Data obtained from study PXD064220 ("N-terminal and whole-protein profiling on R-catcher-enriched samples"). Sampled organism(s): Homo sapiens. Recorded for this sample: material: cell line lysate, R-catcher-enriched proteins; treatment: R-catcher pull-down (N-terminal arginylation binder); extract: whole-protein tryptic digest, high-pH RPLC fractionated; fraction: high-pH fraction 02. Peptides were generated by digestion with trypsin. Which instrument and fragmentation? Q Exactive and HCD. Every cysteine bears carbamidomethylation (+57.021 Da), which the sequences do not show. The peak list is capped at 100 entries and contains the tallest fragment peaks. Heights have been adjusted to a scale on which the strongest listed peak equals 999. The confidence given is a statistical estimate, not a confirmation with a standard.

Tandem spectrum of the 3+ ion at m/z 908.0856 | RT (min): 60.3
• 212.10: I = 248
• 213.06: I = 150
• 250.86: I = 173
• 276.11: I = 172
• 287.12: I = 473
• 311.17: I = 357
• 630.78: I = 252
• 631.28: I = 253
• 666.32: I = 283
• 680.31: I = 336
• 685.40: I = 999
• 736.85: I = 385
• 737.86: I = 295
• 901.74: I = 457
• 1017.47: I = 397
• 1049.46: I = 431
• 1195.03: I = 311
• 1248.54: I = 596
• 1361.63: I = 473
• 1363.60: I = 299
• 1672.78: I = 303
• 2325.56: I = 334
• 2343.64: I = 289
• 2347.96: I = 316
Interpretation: no confident match